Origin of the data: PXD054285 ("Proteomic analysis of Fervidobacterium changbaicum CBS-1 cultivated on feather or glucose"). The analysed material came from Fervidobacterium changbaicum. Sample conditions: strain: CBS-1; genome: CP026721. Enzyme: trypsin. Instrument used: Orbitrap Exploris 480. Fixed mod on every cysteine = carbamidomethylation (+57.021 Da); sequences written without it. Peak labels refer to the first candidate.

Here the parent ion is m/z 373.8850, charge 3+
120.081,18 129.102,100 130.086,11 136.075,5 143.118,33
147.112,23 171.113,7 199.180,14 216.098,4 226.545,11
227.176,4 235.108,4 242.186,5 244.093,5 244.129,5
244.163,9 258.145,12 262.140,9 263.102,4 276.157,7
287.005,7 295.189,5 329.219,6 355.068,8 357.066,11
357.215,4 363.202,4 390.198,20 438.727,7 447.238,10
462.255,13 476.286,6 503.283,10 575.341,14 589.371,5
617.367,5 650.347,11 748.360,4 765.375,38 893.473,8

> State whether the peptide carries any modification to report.
Nope.

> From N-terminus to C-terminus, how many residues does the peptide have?
Number of residues: 9.

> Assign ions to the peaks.
| m/z | ion |
|---|---|
| 147.112 | y1+ |
| 276.157 | y2+ |
| 390.198 | y3+ |
| 503.283 | y4+ |
| 650.347 | y5+ |
| 765.375 | y6+ |
| 893.473 | y7+ |
| 447.238 | y7++ |
| 227.176 | b2+ |
| 617.367 | b5+ |
| 129.102 | y1-H2O+ |
| 130.086 | y1-NH3+ |
| 258.145 | y2-H2O+ |
| 748.360 | y6-NH3+ |
| 438.727 | y7-NH3++ |
| 357.215 | b6-NH3++ |
| 199.180 | a2+ |
| 589.371 | a5+ |
| 216.098 | int(NE-CO) |
| 235.108 | int(DF-CO) |
| 242.186 | int(LK) |
| 244.093 | int(NE) |
| 244.129 | int(KD) |
| 263.102 | int(DF) |
| 120.081 | immonium F |

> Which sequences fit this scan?
LLKDFLNEK
Conf.: 0.99
Alternative assignments: -

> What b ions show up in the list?
b2 and b5.

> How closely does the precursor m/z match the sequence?
The m/z calculates to 373.8851, so the error is -0.3 ppm.